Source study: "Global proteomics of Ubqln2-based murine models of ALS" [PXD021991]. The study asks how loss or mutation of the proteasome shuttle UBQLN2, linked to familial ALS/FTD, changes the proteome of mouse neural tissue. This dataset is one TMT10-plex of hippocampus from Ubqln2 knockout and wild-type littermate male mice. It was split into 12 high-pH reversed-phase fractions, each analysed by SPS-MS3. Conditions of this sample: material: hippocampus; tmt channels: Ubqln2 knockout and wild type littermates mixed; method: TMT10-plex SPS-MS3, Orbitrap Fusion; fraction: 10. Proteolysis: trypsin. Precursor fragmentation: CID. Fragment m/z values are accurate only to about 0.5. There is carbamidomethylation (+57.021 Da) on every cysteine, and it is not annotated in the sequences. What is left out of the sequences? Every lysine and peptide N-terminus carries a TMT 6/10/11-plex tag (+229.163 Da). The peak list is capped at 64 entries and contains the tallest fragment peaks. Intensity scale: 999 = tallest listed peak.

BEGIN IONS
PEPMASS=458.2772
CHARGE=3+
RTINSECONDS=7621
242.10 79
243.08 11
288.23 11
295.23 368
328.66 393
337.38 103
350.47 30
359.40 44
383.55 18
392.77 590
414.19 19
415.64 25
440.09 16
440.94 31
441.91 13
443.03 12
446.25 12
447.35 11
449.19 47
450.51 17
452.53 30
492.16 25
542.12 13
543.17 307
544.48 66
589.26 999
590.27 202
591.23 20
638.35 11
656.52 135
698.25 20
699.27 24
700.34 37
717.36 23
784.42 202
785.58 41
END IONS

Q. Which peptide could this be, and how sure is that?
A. ALEIQPGFIR [confident]

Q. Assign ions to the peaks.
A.
295.23  y5(2+)
328.66  b4(2+)
359.40  y6(2+)
392.77  b5(2+)
415.64  y7(2+)
492.16  y4
543.17  b3 or b8(2+)
589.26  y5
590.27  y5+i
656.52  b4
700.34  y6-NH3
717.36  y6
784.42  b5
785.58  b5+i

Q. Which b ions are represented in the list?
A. b4 and b5.

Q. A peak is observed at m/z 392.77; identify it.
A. m/z 392.77: b5(2+), the first 5 residues (ALEIQ), charge 2+.

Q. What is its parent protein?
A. PEX5-related protein (PEX5L, Q8IYB4, Homo sapiens), residues 534 to 543; the same sequence is also encoded elsewhere (other genes: 1).